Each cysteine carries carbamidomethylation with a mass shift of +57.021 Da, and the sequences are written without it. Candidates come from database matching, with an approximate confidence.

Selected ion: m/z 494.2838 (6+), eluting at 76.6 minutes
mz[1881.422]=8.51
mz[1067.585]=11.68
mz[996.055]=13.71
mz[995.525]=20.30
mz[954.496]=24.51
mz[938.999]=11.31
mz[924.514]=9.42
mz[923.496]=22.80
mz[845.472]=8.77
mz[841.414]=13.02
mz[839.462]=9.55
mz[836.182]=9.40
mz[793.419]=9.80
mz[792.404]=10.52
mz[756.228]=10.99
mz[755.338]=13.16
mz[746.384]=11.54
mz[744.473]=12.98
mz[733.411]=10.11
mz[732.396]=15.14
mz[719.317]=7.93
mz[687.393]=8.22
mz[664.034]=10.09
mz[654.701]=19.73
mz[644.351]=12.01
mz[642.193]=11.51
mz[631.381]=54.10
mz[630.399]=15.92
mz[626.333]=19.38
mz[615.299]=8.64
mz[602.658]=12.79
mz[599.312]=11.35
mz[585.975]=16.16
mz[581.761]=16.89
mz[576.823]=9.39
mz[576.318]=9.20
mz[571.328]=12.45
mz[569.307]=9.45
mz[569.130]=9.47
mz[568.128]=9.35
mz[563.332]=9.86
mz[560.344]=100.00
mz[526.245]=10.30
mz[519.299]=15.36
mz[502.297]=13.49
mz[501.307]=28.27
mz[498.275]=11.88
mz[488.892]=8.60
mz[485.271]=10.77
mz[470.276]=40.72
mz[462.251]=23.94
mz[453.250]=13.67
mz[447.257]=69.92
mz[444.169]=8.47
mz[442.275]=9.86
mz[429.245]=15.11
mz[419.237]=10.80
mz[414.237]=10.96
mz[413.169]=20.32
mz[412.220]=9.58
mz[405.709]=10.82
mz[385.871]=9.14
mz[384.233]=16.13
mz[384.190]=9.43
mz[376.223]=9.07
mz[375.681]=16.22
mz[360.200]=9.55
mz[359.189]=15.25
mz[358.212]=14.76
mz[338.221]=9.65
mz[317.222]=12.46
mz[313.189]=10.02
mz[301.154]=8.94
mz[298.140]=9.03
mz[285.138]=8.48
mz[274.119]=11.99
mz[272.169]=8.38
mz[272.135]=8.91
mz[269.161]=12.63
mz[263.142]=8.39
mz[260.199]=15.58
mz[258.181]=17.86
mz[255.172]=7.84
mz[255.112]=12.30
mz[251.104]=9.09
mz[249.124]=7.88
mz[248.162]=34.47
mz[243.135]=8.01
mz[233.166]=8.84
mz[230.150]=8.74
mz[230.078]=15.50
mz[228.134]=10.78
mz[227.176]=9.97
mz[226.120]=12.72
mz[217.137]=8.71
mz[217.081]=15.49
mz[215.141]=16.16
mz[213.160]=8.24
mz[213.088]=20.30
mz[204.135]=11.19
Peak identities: 248.162 (y2) | 376.223 (y3) | 447.257 (y4) | 560.344 (y5) | 631.381 (y6) | 744.473 (y7) | 405.709 (b7++) | 923.496 (b8) | 462.251 (b8++) | 576.318 (b10++) | 602.658 (b16+++) | 938.999 (b17++) | 626.333 (b17+++) | 995.525 (b18++) | 664.034 (b18+++) | 230.150 (y2-H2O) | 358.212 (y3-H2O) | 359.189 (y3-NH3) | 429.245 (y4-H2O) | 338.221 (b3-H2O) | 792.404 (b7-H2O) | 453.250 (b8-H2O++) | 301.154 (internal DKG) | 313.189 (internal QLA) | 413.169 (internal PDEA) | 414.237 (internal LDKG) | 576.823 (b10++ isotope)
Call: KLNHTESLLDKGKPDEALVQLALAQTK
How sure: fairly confident, 90%
Other candidates: -
Modified residues: none
Calculated monoisotopic mass: 2959.6342 Da
Precursor error: +8.4 ppm
Intensity explained: 39%
Bond coverage: 12 of 26
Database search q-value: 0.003

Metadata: Organisms in this study: Candidatus Kuenenia stuttgartensis and Candidatus Brocadia sapporoensis. Sample conditions: material: enrichment culture biomass. For digestion, trypsin was used. Spectra from Q Exactive, fragmentation method HCD.